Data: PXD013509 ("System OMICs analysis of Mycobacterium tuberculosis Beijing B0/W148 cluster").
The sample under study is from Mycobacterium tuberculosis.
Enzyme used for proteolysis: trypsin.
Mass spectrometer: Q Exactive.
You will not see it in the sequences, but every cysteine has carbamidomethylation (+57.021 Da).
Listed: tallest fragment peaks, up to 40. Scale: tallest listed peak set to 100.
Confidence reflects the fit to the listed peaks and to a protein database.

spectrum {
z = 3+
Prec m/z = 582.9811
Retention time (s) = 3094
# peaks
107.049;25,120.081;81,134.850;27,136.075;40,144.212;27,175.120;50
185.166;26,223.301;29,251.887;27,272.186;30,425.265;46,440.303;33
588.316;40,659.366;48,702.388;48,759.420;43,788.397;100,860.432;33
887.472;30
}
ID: RVAIFDGTVEAYLHR
Confidence in the match: 99%
Lower-ranked matches: none found
Modifications: none
Chemical formula: C79H123N23O22
Monoisotopic mass: 1745.9213 Da
Precursor mass error: +0.1 ppm
Intensity explained: 71%
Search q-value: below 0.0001
Organism: Mycobacterium tuberculosis
Measured neutral mass: 1745.921 Da
Peak identities:
m/z 175.120: y1
m/z 425.265: y3
m/z 588.316: y4
m/z 659.366: y5
m/z 788.397: y6
m/z 887.472: y7
m/z 440.303: b4
m/z 702.388: b6
m/z 759.420: b7
m/z 120.081: Imm-F
m/z 136.075: Imm-Y